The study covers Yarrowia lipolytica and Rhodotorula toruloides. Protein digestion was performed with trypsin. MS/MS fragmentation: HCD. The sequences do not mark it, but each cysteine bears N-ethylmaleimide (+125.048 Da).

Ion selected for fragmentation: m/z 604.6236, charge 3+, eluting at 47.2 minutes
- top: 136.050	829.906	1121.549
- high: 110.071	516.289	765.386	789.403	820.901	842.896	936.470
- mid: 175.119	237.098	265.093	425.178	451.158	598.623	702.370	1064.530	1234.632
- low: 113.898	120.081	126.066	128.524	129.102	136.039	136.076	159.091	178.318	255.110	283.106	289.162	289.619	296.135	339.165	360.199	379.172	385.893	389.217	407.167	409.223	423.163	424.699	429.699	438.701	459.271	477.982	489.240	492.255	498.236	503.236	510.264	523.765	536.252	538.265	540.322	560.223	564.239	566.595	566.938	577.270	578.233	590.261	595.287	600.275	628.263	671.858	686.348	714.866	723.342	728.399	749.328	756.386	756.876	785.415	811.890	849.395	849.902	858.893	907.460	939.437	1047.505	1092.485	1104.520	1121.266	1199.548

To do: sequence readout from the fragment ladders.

Precursor (3+) at m/z 604.6236: neutral mass 1810.849 Da.

y ladder, starting at 19.018 for water plus a proton, read from the C-terminus:
y1 175.119: +156.101 = R
y2 289.162: +114.043 = N
y3 360.199: +71.037 = A
y4 459.271: +99.072 = V
y5 516.289: +57.018 = G
y6 702.370: +186.081 = W
y7 789.403: +87.033 = S
y8 936.470: +147.067 = F
y9 1064.530: +128.060 = Q
y10 1121.549: +57.019 = G
y11 1234.632: +113.083 = L/I
Final y -> MH+: 577.22 = residues not identified by this step

Stepping through the b ions from the N-terminus, beginning from a proton (1.007):
b ion 283.106: +282.099 = residues not identified by this step
b ion 578.233: +295.127 = residues not identified by this step

Sequence with mass gaps: [gap 282.099][gap 295.127]LGQFSWGVANR. L stands for leucine or isoleucine, which have the same mass.

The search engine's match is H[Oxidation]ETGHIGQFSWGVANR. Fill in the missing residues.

H[Oxidation]E weighs 282.096, for the gap of 282.099.
TGH weighs 295.128, for the gap of 295.127.
Calculated mass 1810.850 Da; observed 1810.849 Da.

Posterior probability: 90%
Peak assignments: {"immonium H": 110.071, "immonium F": 120.081, "a1": 126.066, "immonium W": 159.091, "y1": 175.119, "a2": 255.110, "b2-H2O": 265.093, "b2": 283.106, "y2": 289.162, "b5 2+": 289.619, "TGH internal": 296.135, "y3": 360.199, "TGHI internal": 409.223, "b4-H2O": 423.163, "ETGH internal": 425.178, "b8-H2O 2+": 429.699, "b8 2+": 438.701, "y4": 459.271, "b9-H2O 2+": 503.236, "y5": 516.289, "y9-H2O 2+": 523.765, "b5-H2O": 560.223, "b5": 578.233, "precursor-H2O 3+": 598.623, "y12 2+": 686.348, "y6": 702.370, "y13 2+": 714.866, "y14-H2O 2+": 756.386, "y14-NH3 2+": 756.876, "y14 2+": 765.386, "y7": 789.403, "y15-H2O 2+": 820.901, "y15 2+": 829.906, "y8": 936.470, "y9-NH3": 1047.505, "y9": 1064.530, "b10-H2O": 1092.485, "y10-NH3": 1104.520, "y10": 1121.549, "y11": 1234.632}